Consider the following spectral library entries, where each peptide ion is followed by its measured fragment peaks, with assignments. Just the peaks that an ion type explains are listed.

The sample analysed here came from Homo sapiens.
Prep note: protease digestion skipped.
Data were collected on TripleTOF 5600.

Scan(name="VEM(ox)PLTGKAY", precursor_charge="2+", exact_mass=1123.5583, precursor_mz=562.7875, msms={
    72.083: (11, "immonium V"),
    201.125: (26, "a(2)"),
    229.118: (60, "b(2)"),
    312.157: (12, "b(3)-CH4SO"),
    375.216: (13, "y(7)^2"),
    376.154: (32, "b(3)"),
    421.203: (13, "y(4)-NH3"),
    438.236: (13, "y(4)"),
    539.279: (42, "y(5)"),
    652.374: (22, "y(6)"),
    749.416: (100, "y(7)"),
    896.463: (58, "y(8)"),
    1025.482: (9, "y(9)")
})
Assignment confidence: 0.99

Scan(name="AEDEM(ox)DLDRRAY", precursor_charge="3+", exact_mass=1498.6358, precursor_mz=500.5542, msms={
    173.093: (26, "a(2)"),
    245.077: (3, "internal ED"),
    283.166: (11, "y(4)^2"),
    316.114: (3, "b(3)"),
    397.219: (11, "y(6)^2"),
    565.315: (6, "y(4)"),
    592.766: (15, "y(9)^2"),
    618.280: (50, "y(10)-CH4SO^2"),
    641.777: (2, "y(10)-NH3^2"),
    650.282: (100, "y(10)^2"),
    651.269: (2, "b(11)-NH3^2"),
    663.315: (2, "y(5)-NH3"),
    680.346: (2, "y(5)"),
    682.800: (15, "y(11)-CH4SO^2"),
    705.795: (10, "y(11)-H2O^2"),
    714.801: (23, "y(11)^2"),
    776.402: (2, "y(6)-NH3"),
    891.427: (2, "y(7)-NH3"),
    908.460: (7, "y(7)"),
    1120.537: (18, "y(9)-CH4SO"),
    1281.564: (2, "y(10)-H2O"),
    1299.550: (2, "y(10)"),
    1499.633: (6, "prec")
})
Assignment confidence: 0.99

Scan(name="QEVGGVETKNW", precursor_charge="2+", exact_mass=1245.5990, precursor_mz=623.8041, msms={
    214.117: (26, "internal VGG"),
    230.116: (58, "a(2)"),
    240.098: (87, "b(2)-H2O"),
    241.079: (24, "b(2)-NH3"),
    258.107: (100, "b(2)"),
    302.117: (16, "y(2)-NH3"),
    319.138: (48, "y(2)"),
    340.145: (47, "b(3)-NH3"),
    357.172: (27, "b(3)"),
    397.171: (31, "b(4)-NH3"),
    430.202: (16, "y(3)-NH3"),
    447.225: (23, "y(3)"),
    453.200: (24, "b(5)-H2O"),
    454.187: (18, "b(5)-NH3"),
    548.272: (49, "y(4)"),
    552.271: (34, "b(6)-H2O"),
    677.329: (21, "y(5)"),
    681.320: (31, "b(7)-H2O"),
    776.406: (16, "y(6)"),
    782.367: (18, "b(8)-H2O"),
    833.399: (21, "y(7)"),
    890.423: (46, "y(8)"),
    910.444: (17, "b(9)-H2O"),
    989.488: (25, "y(9)"),
    1025.464: (21, "b(10)-NH3")
})
Assignment confidence: 0.99

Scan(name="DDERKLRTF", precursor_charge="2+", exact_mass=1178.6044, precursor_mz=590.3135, msms={
    532.796: (5, "y(8)^2"),
    536.325: (2, "y(4)"),
    581.305: (1, "prec-H2O^2"),
    581.805: (3, "prec-NH3^2"),
    664.419: (2, "y(5)"),
    802.507: (3, "y(6)-H2O"),
    820.522: (2, "y(6)"),
    913.472: (1, "b(7)"),
    931.537: (2, "y(7)-H2O"),
    949.557: (32, "y(7)"),
    1014.529: (2, "b(8)"),
    1047.551: (2, "y(8)-NH3"),
    1179.611: (100, "prec")
})
Assignment confidence: 0.99

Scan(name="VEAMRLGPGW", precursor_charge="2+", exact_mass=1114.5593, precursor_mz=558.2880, msms={
    159.090: (17, "immonium W"),
    201.124: (100, "a(2)"),
    229.115: (27, "b(2)"),
    300.154: (17, "b(3)"),
    359.174: (18, "y(3)"),
    416.193: (35, "y(4)"),
    685.380: (18, "y(6)"),
    757.390: (28, "b(7)"),
    816.415: (19, "y(7)"),
    887.461: (77, "y(8)"),
    888.460: (83, "y(8)+i"),
    911.477: (32, "b(9)"),
    998.489: (24, "y(9)-H2O"),
    1016.503: (62, "y(9)"),
    1115.567: (49, "prec")
})
Assignment confidence: 0.99

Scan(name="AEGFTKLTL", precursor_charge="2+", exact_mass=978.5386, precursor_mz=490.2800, msms={
    173.092: (98, "a(2)"),
    201.090: (100, "b(2)"),
    233.150: (19, "y(2)"),
    258.107: (19, "b(3)"),
    353.209: (18, "y(6)-NH3^2"),
    416.218: (31, "b(8)-NH3^2"),
    474.334: (33, "y(4)"),
    481.280: (20, "prec-H2O^2"),
    575.380: (36, "y(5)"),
    761.456: (34, "y(7)-H2O"),
    779.476: (67, "y(7)")
})
Assignment confidence: 0.99